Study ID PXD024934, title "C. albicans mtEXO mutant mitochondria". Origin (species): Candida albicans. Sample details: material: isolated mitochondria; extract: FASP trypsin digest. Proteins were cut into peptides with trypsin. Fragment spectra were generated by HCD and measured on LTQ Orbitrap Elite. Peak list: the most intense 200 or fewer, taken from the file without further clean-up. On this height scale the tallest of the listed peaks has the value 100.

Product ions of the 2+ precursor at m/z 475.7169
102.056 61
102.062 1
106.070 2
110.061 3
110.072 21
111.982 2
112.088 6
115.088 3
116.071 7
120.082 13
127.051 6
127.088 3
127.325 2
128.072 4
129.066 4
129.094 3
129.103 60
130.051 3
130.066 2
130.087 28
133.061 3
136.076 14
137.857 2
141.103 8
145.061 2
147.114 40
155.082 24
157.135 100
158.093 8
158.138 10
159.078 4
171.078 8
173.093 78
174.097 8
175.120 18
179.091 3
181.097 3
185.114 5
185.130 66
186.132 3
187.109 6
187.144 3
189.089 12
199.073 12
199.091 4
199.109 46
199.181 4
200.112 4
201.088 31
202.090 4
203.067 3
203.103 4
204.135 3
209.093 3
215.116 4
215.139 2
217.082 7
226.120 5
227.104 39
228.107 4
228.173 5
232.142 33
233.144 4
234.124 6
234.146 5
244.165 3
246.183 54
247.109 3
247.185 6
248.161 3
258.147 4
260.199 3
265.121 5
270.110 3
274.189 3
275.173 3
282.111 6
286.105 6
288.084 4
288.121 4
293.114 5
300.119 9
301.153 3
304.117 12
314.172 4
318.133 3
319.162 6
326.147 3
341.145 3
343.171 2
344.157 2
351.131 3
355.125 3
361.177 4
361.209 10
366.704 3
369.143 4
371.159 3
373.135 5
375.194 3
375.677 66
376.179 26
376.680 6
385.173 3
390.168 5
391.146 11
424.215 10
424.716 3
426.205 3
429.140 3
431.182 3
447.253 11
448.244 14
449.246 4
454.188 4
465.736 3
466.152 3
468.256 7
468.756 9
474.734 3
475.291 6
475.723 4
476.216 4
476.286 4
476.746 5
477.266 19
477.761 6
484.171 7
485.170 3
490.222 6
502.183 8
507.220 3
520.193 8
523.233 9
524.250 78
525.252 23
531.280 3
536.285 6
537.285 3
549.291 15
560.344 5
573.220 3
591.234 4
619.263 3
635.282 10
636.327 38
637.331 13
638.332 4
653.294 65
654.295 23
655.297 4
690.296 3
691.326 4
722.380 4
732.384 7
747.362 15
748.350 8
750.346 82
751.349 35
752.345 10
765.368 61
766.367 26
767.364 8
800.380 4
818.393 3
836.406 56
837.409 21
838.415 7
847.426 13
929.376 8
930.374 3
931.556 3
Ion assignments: 102.056 E immonium, 112.088 R-NH3 immonium, 136.076 Y immonium, 158.093 y1-NH3, 173.093 a2, 174.097 a2 13C, 175.120 y1, 201.088 b2, 202.090 b2 13C, 215.116 y2-NH3, 232.142 y2, 233.144 y2 13C, 343.171 y3-H2O, 344.157 y3-NH3, 375.677 y6++, 376.179 y6++ 13C, 376.680 y6++ 13C2, 390.168 int(PEY), 507.220 y4-NH3, 524.250 y4, 525.252 y4 13C, 635.282 y5-H2O, 653.294 y5, 654.295 y5 13C, 655.297 y5 13C2, 750.346 y6, 751.349 y6 13C
Shortlist:
1) AEPEYEGR - 0.99
Mods: none
Molecular formula: C40H59N11O16
Calculated monoisotopic mass: 949.4141 Da
Backbone bonds with an ion: 5 of 7
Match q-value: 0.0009
Measured neutral mass: 949.419 Da
Residues the ladder does not order: A1-E2, Y5-E6
Another precursor seems to contribute: LAESTSDVK/2 at m/z 475.25, with 147.114 y1, 185.130 b2, 246.183 y2, 314.172 b3, 361.209 y3, 448.244 y4, 549.291 y5, 636.327 y6, 765.368 y7, 836.406 y8